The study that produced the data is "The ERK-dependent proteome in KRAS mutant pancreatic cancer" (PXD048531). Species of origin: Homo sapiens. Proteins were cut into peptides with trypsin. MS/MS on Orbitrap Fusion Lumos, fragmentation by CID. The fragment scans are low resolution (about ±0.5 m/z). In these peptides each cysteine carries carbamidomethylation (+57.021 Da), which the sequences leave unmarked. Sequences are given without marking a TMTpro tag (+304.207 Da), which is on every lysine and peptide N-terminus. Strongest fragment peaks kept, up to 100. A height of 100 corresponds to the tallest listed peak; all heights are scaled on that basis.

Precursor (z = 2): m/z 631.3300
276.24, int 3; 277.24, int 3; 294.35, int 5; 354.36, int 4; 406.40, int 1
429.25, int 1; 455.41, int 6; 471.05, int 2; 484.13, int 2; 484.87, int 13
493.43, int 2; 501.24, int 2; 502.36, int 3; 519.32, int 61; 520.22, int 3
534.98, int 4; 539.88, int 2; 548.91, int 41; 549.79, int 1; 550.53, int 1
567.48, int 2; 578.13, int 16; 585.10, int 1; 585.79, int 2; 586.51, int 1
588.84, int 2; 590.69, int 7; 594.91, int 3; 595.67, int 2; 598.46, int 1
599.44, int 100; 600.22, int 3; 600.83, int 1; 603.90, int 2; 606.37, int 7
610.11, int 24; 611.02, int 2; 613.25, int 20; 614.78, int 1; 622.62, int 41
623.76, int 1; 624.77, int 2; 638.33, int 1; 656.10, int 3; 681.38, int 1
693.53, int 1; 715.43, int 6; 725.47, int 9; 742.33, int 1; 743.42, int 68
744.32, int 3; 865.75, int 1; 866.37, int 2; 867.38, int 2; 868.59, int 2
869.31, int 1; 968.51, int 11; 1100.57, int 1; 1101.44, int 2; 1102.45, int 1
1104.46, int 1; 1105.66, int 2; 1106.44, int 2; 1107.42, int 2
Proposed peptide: TLSHPQQM(ox)
Chance of being right: 0.98
Modifications: oxidation on M8
Precursor mass error: -0.2 ppm
Backbone bonds with an ion: 3 of 7
Protein match: Talin-1 (TLN1, Q9Y490)
Location: 1752-1759
Protein's organism: Homo sapiens
What each peak is:
* 276.24 = y2-H2O+
* 294.35 = y2+
* 484.87 = b6++
* 519.32 = y4+ or b2+
* 548.91 = b7++
* 578.13 = a3+
* 606.37 = b3+
* 622.62 = prec-H2O++
* 656.10 = y5+
* 715.43 = a4+
* 725.47 = b4-H2O+
* 743.42 = y6+ or b4+
* 968.51 = b6+